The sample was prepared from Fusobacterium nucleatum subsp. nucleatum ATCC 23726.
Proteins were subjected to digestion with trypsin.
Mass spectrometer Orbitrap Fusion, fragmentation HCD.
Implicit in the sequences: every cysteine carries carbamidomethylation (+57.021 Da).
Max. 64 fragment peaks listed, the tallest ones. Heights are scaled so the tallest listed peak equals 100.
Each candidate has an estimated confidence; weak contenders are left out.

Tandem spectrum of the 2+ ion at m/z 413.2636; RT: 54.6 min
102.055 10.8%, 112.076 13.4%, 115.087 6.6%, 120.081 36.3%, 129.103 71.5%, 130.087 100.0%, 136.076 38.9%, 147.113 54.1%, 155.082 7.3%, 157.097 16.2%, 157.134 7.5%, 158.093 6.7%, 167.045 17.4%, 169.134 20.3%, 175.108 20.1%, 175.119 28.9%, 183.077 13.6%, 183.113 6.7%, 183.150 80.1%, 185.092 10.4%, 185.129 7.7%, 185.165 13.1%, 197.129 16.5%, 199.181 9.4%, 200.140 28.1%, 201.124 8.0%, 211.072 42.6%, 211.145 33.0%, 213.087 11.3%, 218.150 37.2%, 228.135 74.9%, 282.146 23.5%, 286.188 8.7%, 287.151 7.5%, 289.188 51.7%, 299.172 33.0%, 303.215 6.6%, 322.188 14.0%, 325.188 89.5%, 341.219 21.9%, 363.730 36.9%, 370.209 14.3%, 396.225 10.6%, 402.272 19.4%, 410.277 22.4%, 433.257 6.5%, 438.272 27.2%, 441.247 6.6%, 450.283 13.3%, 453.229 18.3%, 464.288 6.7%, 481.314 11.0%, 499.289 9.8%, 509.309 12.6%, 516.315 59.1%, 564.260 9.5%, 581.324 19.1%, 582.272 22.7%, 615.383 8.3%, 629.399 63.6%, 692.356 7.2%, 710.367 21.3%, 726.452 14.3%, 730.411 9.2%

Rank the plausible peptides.
VPLNIAAK
ID confidence: 0.99

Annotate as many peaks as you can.
y1-NH3 at 130.087, internal PLN at 325.188, y1-H2O at 129.103, y6 at 629.399, y5 at 516.315, y1 at 147.113, y3 at 289.188, y2 at 218.150, y7 2+ at 363.730, internal NIA at 299.172, y2-H2O at 200.140, internal PLNI at 438.272, internal LNI at 341.219, a2 at 169.134, y4 at 402.272, b2 at 197.129, y7 at 726.452, internal NIAA at 370.209, internal PLNIA at 509.309, y5-NH3 at 499.289, y2-NH3 at 201.124